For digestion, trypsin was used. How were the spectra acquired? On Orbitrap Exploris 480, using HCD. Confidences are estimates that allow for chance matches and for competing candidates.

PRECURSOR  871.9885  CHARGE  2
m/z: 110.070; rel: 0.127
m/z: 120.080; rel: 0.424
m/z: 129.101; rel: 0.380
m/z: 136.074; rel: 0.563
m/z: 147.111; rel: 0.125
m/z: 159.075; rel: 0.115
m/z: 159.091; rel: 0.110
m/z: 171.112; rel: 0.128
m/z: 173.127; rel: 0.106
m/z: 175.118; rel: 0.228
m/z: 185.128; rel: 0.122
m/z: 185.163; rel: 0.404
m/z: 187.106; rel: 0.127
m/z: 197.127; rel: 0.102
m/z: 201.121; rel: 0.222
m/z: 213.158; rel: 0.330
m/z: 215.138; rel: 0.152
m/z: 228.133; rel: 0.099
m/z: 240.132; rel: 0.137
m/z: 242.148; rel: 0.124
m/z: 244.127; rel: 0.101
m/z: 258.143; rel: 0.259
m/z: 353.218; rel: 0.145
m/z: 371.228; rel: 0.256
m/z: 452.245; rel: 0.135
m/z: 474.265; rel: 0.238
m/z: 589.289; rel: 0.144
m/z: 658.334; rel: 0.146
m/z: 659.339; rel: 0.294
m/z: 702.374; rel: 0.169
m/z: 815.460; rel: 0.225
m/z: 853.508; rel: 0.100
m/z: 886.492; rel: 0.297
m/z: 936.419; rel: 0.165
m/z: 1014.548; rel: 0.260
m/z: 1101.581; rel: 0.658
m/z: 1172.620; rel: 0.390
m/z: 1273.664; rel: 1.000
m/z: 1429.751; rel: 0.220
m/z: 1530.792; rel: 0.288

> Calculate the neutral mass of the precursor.
From (m/z − 1.00728) × 2 we get 1741.962 Da.

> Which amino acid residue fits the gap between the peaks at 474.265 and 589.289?
The two peaks differ by 115.024; this matches aspartate (D), residue mass 115.027.

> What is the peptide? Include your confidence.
{"IVTGVTASQALLDEAVR": "secure, 99%"}

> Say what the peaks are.
y1 175.118
y4 474.265
y5 589.289
y6 702.374
y7 815.460
y8 886.492
y9 1014.548
y10 1101.581
y11 1172.620
y12 1273.664
y14 1429.751
y15 1530.792
b2 213.158
b4 371.228
b4-H2O 353.218
a2 185.163
TG internal 159.075
AV internal 171.112
VT-CO internal 173.127
AL internal 185.128
VT internal 201.121
VTG-H2O internal 240.132
VTG internal 258.143

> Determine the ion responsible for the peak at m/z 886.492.
The identity of the m/z 886.492 peak is y8: the last 8 residues (ALLDEAVR), charge 1+.

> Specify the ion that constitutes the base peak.
m/z 1273.664: y12, the last 12 residues (TASQALLDEAVR), charge 1+.

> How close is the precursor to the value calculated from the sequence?
The expected m/z is 871.9860, making the error +2.9 ppm.